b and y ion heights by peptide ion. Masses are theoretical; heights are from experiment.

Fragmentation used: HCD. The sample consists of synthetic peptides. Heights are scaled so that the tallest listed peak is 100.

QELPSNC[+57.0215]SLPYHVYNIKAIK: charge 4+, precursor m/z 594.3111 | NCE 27
147.113 4 y(1)
258.108 11 b(2)
260.197 2 y(2)
331.234 4 y(3)
371.193 14 b(3)
449.259 14 y(11)^3
459.329 2 y(4)
468.245 2 b(4)
474.797 1 y(8)^2
486.954 2 y(12)^3
543.327 14 y(9)^2
555.277 5 b(5)
569.308 9 y(14)^3
572.413 1 y(5)
607.322 3 y(15)^3
624.859 4 y(10)^2
636.333 1 y(16)^3
668.684 55 y(17)^3
673.385 100 y(11)^2
686.456 2 y(6)
706.379 7 y(18)^3
729.927 21 y(12)^2
743.377 1 b(19)^3
749.393 1 y(19)^3
773.443 31 y(13)^2
829.351 1 b(7)
849.519 8 y(7)
853.458 14 y(14)^2
910.480 3 y(15)^2
916.383 3 b(8)
948.588 5 y(8)
953.996 3 y(16)^2
1002.522 1 y(17)^2
1029.467 1 b(9)
1085.647 2 y(9)
1248.710 1 y(10)
1345.763 1 y(11)

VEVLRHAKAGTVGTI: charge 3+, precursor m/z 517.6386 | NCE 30
132.102 100 y(1)
229.118 57 b(2)
233.150 44 y(2)
328.187 24 b(3)
581.838 44 b(11)^2
597.372 16 b(5)
631.372 62 b(12)^2
659.883 81 b(13)^2
661.899 30 y(13)^2
710.407 65 b(14)^2
726.420 21 y(14)^2
805.468 23 b(7)

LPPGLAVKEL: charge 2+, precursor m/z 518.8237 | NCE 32
132.102 3 y(1)
211.144 27 b(2)
261.145 3 y(2)
308.197 1 b(3)
365.218 3 b(4)
389.239 17 y(3)
413.755 23 y(8)^2
453.276 5 b(9)^2
462.282 100 y(9)^2
478.302 1 b(5)
488.308 6 y(4)
549.340 1 b(6)
559.345 5 y(5)
648.408 3 b(7)
672.429 2 y(6)
729.451 8 y(7)
776.503 1 b(8)
826.503 90 y(8)
905.545 1 b(9)
923.556 6 y(9)